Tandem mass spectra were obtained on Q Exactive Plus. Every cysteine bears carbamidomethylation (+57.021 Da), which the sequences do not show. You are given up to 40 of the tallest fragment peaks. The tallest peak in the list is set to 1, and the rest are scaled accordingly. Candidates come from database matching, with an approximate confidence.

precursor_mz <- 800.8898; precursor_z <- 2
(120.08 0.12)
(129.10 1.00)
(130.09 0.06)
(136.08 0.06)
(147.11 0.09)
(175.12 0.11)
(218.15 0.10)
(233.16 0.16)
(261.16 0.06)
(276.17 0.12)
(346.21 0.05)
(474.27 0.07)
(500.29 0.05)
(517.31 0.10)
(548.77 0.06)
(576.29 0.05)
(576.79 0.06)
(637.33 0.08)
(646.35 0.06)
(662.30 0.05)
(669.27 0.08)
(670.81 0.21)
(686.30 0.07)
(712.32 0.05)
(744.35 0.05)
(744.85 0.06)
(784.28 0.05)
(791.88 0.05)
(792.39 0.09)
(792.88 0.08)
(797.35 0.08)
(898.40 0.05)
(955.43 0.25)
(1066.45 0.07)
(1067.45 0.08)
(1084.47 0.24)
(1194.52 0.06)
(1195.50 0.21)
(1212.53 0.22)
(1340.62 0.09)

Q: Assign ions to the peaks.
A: y1+ (147.11) | y2+ (218.15) | y3+ (346.21) | y4+ (474.27) | y5+ (637.33) | y6+ (797.35) | y7+ (898.40) | y8+ (955.43) | y9+ (1084.47) | y10+ (1212.53) | y11+ (1340.62) | y11++ (670.81) | y12++ (744.35) | b2+ (261.16) | b4+ (517.31) | b5+ (646.35) | y1-H2O+ (129.10) | y1-NH3+ (130.09) | y9-H2O+ (1066.45) | y9-NH3+ (1067.45) | y10-H2O+ (1194.52) | y10-NH3+ (1195.50) | y11-NH3++ (662.30) | b4-NH3+ (500.29) | a2+ (233.16) | precursor-H2O++ (791.88) | internal FK (276.17) | imm F (120.08) | imm Y (136.08) | y12++ isotope (744.85) | precursor-H2O++ isotope (792.39) | precursor-H2O++ 2nd isotope (792.88)

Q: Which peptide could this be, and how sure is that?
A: LFKQEGTCYQQAK
Match confidence: 0.99

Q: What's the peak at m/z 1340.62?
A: mz=1340.62; ion=y11+; description=the last 11 residues (KQEGTCYQQAK), charge 1+

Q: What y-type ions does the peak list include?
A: y1, y2, y3, y4, y5, y6, y7, y8, y9, y10, y11 and y12.